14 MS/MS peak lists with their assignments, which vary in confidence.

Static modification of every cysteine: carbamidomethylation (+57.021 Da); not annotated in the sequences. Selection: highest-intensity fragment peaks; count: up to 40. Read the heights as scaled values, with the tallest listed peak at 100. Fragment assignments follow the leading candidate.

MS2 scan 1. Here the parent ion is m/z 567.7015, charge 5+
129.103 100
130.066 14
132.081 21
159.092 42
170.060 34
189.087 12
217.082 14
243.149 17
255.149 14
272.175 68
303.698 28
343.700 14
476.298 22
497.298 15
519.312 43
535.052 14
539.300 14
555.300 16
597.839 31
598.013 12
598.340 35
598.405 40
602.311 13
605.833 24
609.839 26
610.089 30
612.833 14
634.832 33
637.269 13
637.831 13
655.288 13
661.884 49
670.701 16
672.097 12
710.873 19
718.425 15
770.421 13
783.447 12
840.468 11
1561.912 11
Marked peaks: -
Ranking: not identified
Observed mass: 2833.471 Da

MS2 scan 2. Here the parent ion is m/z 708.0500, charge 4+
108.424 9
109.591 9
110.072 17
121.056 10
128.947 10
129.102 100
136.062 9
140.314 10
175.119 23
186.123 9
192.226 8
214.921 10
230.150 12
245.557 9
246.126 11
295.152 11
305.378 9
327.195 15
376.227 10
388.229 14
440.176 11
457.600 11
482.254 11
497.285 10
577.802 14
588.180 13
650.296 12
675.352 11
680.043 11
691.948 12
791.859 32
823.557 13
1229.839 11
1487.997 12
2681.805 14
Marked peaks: -
Ranking: unassigned
Observed mass: 2828.171 Da

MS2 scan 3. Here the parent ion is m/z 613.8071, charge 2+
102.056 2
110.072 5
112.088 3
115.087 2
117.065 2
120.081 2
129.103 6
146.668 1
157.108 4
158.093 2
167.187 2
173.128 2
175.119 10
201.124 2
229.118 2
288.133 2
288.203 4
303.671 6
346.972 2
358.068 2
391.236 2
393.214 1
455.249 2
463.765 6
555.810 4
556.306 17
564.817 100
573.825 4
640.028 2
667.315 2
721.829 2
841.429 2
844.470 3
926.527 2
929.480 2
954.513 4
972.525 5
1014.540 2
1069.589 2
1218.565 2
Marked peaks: 175.119 is y1; 288.203 is y2; 157.108 is y1-H2O; 158.093 is y1-NH3; 844.470 is y7-H3PO4; 972.525 is y8-H3PO4; 841.429 is b7-H3PO4; 954.513 is b8-H3PO4; 564.817 is p-H3PO4++; 173.128 is int SL-CO; 201.124 is int SL; 288.133 is int WT; 112.088 is imm(R-NH3)
Ranking:
1. RQWTSLS[+79.9663]LR (confidence 40%)
2. RQWTS[+79.9663]LSLR (confidence 35%)
3. RQWT[+79.9663]SLSLR (confidence 25%)
The peaks do not settle the modification site.
Observed mass: 1225.600 Da

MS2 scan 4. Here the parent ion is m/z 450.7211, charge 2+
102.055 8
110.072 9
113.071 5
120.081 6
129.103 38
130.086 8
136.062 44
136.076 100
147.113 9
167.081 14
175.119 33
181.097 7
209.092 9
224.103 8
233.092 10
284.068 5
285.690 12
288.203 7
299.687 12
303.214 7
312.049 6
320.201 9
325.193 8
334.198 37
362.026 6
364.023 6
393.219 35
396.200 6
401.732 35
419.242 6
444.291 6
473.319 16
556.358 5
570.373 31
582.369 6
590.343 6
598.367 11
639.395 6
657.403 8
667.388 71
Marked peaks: 175.119 is y1; 288.203 is y2; 473.319 is y4; 570.373 is y5; 285.690 is y5++; 639.395 is y6-H3PO4; 320.201 is y6-H3PO4++; 233.092 is b2-H3PO4; 401.732 is p-H3PO4++; 136.076 is imm(Y)
Ranking:
1. YS[+79.9663]PGKLR (confidence 98%)
Calculated monoisotopic mass: 899.4266 Da | Mass error: +1.1 ppm | Share of listed intensity explained: 38% | Observed mass: 899.428 Da | Residues the ladder does not order: Y1-S2, G4-K5

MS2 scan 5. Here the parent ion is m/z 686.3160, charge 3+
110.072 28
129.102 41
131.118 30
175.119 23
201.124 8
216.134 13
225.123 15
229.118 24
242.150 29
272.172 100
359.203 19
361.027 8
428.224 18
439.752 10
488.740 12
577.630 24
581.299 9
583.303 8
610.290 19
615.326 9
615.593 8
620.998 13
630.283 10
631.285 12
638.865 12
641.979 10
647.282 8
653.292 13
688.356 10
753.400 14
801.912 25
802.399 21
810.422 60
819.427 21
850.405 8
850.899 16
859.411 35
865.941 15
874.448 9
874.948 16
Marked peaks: -
Ranking: none found
Observed mass: 2055.926 Da

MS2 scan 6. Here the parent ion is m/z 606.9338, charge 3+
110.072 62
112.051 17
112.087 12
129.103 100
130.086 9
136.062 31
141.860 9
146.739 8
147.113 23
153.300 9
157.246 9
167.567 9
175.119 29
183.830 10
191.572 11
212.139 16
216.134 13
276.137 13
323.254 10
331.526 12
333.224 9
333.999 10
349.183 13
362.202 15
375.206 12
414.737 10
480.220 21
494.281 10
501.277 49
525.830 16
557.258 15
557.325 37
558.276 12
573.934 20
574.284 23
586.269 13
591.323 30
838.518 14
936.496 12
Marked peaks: -
Ranking: none found
Observed mass: 1817.780 Da

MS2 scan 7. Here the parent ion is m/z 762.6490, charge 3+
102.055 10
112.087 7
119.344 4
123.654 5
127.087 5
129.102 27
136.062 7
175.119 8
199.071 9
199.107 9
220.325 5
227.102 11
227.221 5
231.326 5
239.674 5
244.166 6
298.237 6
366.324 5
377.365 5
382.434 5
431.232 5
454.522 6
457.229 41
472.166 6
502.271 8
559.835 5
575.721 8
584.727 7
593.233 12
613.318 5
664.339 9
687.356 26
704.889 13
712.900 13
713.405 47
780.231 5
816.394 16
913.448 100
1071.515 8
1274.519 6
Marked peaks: -
Ranking: unknown
Observed mass: 2284.925 Da

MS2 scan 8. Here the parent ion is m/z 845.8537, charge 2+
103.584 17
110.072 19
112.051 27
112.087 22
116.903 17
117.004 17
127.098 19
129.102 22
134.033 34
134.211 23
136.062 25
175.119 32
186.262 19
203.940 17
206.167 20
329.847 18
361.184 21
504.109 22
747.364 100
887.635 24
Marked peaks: -
Ranking: none found
Observed mass: 1689.693 Da

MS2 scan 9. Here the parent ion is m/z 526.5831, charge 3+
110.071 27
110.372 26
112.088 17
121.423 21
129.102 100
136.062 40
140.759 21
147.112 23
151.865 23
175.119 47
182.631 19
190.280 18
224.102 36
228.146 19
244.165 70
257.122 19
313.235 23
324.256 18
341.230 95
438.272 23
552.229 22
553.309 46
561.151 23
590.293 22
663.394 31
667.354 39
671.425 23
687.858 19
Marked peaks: -
Ranking: no peptide assigned
Observed mass: 1576.727 Da

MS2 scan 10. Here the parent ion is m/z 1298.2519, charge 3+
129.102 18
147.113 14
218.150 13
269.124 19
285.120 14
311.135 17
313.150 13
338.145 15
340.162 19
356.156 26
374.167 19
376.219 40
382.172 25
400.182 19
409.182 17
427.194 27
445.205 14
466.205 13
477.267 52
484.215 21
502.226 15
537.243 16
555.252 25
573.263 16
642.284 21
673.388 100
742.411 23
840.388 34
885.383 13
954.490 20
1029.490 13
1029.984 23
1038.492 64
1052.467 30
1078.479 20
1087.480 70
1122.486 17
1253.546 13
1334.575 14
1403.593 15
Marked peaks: -
Ranking: unassigned
Observed mass: 3891.734 Da

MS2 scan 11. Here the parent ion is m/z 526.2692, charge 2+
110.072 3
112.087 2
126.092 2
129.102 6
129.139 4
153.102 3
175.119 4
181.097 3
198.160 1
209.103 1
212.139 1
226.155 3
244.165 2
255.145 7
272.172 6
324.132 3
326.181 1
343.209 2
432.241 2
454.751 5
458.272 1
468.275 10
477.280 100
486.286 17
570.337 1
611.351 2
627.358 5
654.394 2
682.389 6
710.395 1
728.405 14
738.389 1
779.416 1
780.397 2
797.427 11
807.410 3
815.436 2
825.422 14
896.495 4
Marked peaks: -
Ranking: no confident match
Observed mass: 1050.524 Da

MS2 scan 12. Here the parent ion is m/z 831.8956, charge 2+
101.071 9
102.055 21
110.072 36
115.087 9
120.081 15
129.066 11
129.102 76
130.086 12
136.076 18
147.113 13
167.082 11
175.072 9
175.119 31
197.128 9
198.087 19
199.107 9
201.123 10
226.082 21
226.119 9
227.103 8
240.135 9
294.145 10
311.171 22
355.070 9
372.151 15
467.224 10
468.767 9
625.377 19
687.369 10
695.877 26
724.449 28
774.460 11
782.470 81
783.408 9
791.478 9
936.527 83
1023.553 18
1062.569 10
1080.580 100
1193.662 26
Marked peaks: 175.119 is y1; 625.377 is y5; 724.449 is y6; 936.527 is y8; 468.767 is y8++; 1023.553 is y9; 1080.580 is y10; 1193.662 is y11; 175.072 is b2; 1062.569 is y10-H2O; 372.151 is b4-H3PO4; 101.071 is imm(Q); 110.072 is imm(H)
Ranking:
1. SSS[+79.9663]QLGSPDVSHLIR (confidence 95%)
Calculated monoisotopic mass: 1661.7774 Da | Mass error: -0.5 ppm | Share of listed intensity explained: 45% | Observed mass: 1661.777 Da | Residues the ladder does not order: S3-Q4, P8-D9, S11-I14

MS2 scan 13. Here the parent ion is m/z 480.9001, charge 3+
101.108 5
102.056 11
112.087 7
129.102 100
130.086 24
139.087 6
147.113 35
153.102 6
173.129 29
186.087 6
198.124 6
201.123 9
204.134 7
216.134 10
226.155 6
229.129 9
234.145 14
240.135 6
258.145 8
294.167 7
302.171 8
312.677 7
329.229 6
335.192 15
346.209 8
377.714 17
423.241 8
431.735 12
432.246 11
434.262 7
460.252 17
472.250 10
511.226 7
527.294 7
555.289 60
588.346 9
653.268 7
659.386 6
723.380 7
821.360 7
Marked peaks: -
Ranking: not identified
Observed mass: 1439.678 Da

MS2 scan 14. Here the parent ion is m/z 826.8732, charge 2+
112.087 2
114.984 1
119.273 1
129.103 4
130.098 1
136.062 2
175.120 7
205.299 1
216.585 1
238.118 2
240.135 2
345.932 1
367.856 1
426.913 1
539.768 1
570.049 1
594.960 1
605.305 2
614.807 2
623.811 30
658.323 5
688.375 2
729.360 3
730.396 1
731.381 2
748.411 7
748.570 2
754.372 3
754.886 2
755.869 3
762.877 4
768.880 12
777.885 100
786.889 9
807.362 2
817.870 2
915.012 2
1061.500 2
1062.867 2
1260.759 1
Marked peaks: -
Ranking: no peptide assigned
Observed mass: 1651.732 Da

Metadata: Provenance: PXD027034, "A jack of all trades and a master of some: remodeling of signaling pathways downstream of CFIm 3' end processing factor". Sample source (organism): Homo sapiens. Mass spectrometer: Q Exactive HF.